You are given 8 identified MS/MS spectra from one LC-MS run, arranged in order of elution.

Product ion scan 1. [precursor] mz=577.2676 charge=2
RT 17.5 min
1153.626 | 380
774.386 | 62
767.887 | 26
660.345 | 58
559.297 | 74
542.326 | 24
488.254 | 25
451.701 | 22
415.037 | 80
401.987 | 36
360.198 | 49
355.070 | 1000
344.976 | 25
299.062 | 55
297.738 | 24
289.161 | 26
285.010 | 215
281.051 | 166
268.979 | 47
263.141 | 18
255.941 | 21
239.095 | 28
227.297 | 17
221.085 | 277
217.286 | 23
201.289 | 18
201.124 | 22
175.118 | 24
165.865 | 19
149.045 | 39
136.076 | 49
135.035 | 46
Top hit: ESYNTAQAGGR
Match confidence: 90%
Peak annotations: 136.08 Y immonium; 175.12 y1+; 289.16 y3+; 360.20 y4+; 488.25 y5+; 559.30 y6+; 660.35 y7+; 774.39 y8+

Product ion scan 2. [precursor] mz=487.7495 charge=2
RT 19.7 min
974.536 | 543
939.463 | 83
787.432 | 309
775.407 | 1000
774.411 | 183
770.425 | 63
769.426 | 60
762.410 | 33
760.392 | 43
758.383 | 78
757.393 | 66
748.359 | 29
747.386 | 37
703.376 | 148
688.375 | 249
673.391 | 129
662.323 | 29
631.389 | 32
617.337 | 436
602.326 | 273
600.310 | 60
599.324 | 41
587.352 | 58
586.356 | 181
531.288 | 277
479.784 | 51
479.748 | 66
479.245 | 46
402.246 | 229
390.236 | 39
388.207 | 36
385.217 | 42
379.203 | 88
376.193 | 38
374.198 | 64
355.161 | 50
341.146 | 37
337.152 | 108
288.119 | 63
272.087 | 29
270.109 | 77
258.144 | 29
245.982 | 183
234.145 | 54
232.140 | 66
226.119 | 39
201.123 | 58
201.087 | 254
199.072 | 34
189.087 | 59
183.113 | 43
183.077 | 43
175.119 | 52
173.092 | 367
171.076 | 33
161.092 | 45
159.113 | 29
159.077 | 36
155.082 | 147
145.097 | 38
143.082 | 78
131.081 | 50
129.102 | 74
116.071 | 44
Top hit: EAATAEAVGR
Match confidence: 99%
Peak annotations: 173.09 a2+; 175.12 y1+; 183.08 b2-H2O+; 201.09 b2+; 232.14 y2+; 355.16 b4-H2O+; 385.22 y4-NH3+; 402.25 y4+; 531.29 y5+; 602.33 y6+; 703.38 y7+; 774.41 y8+

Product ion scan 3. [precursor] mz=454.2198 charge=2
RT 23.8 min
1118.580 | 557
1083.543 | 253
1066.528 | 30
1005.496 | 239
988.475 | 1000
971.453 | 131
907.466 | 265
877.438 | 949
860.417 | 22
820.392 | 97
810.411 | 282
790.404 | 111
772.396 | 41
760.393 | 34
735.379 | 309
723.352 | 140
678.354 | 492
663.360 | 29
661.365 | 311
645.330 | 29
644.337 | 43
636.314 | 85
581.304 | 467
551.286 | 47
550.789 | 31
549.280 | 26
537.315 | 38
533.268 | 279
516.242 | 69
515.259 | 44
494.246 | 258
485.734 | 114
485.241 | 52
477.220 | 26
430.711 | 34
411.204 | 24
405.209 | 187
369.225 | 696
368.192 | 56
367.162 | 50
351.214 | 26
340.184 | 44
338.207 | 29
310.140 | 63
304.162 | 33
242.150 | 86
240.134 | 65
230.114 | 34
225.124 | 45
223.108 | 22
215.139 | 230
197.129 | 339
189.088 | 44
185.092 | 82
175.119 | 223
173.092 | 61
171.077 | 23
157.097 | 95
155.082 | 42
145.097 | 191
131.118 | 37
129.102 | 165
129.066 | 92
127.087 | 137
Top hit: SPSSCIASR
Match confidence: 90%
Peak annotations: 157.10 a2+; 175.12 y1+; 185.09 b2+; 549.28 y5+; 636.31 y6+; 723.35 y7+; 820.39 y8+
Likely interfering peptide: TAGPPDPPR, 2+, precursor 454.24. Ions: 173.09 b2+; 230.11 b3+; 369.23 y3+; 581.30 y5+; 678.35 y6+; 735.38 y7+

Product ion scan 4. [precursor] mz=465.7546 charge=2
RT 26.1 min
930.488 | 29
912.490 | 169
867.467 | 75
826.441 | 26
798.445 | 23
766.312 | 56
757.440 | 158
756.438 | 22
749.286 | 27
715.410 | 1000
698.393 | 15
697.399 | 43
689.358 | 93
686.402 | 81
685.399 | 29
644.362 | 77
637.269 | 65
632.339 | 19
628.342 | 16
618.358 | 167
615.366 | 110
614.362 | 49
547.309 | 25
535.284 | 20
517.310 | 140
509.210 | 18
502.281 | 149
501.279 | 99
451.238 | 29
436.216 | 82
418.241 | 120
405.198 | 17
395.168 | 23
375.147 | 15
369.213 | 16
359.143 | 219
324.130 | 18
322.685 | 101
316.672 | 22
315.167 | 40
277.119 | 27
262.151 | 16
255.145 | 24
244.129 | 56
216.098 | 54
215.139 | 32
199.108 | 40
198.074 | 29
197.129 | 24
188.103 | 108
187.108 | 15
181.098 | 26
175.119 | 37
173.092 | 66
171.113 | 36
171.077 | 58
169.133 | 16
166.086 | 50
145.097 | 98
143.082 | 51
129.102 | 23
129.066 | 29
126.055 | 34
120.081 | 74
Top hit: NTPTVGVSR
Match confidence: 99%
Peak annotations: 175.12 y1+; 188.10 a2+; 216.10 b2+; 244.13 internal GVS; 262.15 y2+; 418.24 y4+; 517.31 y5+; 618.36 y6+; 697.40 y7-H2O+; 715.41 y7+; 798.45 y8-H2O+
Likely interfering peptide: GEHAGGQEF, 2+, precursor 466.20. Ions: 166.09 y1+; 324.13 b3+; 395.17 b4+; 509.21 b6+; 637.27 b7+; 766.31 b8+

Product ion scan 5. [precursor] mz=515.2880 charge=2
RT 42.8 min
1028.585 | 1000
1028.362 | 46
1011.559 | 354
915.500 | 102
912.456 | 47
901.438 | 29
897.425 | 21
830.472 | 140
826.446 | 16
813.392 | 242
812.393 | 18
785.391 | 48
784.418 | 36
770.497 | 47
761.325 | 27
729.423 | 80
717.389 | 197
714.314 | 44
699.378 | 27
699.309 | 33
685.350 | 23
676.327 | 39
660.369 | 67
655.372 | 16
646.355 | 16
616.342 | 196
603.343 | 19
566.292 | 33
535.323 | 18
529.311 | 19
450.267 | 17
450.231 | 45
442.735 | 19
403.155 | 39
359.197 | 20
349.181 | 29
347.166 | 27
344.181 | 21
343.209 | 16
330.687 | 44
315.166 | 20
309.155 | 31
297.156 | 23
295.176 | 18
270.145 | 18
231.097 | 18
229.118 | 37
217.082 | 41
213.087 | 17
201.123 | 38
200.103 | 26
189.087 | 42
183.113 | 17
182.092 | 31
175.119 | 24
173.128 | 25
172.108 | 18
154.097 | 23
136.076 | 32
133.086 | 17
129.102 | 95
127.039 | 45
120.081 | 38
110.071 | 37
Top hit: QAIGPLTSSR
Match confidence: 99%
Peak annotations: 172.11 a2+; 175.12 y1+; 182.09 b2-H2O+; 200.10 b2+; 295.18 b3-H2O+; 330.69 y6++; 349.18 y3+; 359.20 y7++; 450.23 y4+; 660.37 y6+; 699.38 y7-H2O+; 717.39 y7+; 830.47 y8+

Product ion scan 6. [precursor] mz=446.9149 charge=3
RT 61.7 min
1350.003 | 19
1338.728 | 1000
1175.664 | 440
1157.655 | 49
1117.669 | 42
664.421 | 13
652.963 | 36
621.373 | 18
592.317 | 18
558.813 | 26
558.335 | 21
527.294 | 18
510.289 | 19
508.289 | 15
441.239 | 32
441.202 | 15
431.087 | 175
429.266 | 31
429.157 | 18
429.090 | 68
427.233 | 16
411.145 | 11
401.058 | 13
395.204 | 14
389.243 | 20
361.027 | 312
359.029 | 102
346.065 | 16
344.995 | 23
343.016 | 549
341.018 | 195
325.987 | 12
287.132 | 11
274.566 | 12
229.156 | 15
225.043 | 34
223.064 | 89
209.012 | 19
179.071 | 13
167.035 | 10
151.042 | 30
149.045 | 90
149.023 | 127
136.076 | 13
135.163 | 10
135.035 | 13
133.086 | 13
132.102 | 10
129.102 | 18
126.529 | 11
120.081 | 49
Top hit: REFERLIGRY
Match confidence: 90%
Peak annotations: 120.08 F immonium; 136.08 Y immonium; 389.24 y6++; 395.20 y3+; 441.24 precursor-NH3+++; 508.29 y4+; 527.29 y8++; 621.37 y5+; 1157.66 b9+; 1338.73 precursor+

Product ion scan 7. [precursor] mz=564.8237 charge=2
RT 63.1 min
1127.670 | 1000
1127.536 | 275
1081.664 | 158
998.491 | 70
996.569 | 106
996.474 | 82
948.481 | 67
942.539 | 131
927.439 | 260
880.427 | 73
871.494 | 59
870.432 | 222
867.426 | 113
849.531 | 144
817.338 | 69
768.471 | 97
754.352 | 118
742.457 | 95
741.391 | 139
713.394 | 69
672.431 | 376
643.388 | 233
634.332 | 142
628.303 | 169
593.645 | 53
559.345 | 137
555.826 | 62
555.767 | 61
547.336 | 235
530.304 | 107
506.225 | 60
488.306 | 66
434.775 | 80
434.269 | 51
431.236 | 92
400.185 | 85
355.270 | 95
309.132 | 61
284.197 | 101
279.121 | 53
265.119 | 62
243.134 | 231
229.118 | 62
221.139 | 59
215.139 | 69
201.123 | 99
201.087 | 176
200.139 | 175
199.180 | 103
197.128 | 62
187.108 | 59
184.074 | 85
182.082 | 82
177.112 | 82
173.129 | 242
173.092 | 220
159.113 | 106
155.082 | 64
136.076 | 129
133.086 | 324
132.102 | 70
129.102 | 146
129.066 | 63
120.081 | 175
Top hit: SVAEVLVGQAR
Match confidence: 90%
Peak annotations: 159.11 a2+; 187.11 b2+; 431.24 y4+; 530.30 y5+; 643.39 y6+; 742.46 y7+; 871.49 y8+; 942.54 y9+

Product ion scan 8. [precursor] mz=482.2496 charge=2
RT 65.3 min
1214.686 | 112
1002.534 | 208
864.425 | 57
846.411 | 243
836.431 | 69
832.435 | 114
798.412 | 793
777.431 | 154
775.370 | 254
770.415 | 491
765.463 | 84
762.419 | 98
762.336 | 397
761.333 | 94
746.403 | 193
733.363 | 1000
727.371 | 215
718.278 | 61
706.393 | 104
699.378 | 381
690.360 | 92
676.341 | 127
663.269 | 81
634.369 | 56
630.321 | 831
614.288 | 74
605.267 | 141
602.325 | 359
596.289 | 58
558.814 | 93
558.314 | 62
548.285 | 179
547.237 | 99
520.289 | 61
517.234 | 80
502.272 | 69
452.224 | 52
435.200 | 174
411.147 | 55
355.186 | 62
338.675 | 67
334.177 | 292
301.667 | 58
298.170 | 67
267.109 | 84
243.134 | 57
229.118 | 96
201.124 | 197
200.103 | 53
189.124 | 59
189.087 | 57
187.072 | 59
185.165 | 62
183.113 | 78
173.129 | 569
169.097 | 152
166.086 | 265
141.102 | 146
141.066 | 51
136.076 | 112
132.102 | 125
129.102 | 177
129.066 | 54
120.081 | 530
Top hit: GERSSLPAF
Match confidence: 98%
Peak annotations: 120.08 F immonium; 166.09 y1+; 187.07 b2+; 334.18 y3+; 355.19 b7-H2O++; 517.23 b5+; 602.33 a6+; 630.32 b6+; 699.38 a7+; 727.37 b7+; 770.42 a8+; 777.43 y7+; 798.41 b8+

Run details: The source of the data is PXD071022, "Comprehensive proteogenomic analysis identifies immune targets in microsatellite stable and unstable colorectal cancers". The sample analysed here came from Homo sapiens. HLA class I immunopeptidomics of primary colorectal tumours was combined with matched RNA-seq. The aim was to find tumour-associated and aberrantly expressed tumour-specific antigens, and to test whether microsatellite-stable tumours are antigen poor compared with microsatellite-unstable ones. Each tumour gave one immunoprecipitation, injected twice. Recorded for this sample: material: primary tumor tissue (colon); clinical group: colorectal adenocarcinoma; extract: HLA class I peptides (W6/32 immunoprecipitation). The samples were not digested with a protease. Instrument for these spectra: Orbitrap Ascend.